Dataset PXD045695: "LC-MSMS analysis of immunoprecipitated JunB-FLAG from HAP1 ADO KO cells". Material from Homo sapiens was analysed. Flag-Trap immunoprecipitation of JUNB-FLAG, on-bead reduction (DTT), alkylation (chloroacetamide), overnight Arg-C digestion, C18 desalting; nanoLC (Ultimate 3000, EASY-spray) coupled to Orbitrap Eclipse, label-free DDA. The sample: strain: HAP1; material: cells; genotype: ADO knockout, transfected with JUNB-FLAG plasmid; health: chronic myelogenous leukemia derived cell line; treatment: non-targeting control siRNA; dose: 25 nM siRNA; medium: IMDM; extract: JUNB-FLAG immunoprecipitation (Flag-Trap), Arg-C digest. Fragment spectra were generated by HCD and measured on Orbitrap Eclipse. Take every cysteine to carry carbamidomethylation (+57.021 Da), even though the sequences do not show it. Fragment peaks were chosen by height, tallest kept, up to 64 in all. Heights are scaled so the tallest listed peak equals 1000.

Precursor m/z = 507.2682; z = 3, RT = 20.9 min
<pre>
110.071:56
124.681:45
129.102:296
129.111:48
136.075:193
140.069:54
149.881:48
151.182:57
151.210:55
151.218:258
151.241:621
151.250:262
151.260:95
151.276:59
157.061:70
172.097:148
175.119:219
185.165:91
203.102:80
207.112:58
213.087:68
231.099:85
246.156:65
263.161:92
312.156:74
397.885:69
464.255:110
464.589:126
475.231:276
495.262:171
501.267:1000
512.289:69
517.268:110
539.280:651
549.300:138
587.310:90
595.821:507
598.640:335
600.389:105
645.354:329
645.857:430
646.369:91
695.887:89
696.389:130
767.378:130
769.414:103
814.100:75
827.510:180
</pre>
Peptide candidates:
* ETVIKQTMERER (99%)
Chemical formula: C62H110N20O22S; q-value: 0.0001; Protein match: Translation machinery-associated protein 16 (TMA16, Q96EY4); Precursor neutral mass: 1518.783 Da
Identified fragments: 175.119 y1 | 203.102 a2 | 213.087 b2-H2O | 231.099 b2 | 312.156 b3-H2O | 464.255 y11(3+) | 464.589 y11(3+) isotope | 475.231 y7(2+) | 501.267 precursor-H2O(3+) | 539.280 y8(2+) | 587.310 y9-NH3(2+) | 595.821 y9(2+) | 645.354 y10(2+) | 645.857 y10(2+) isotope | 695.887 y11(2+) | 696.389 y11(2+) isotope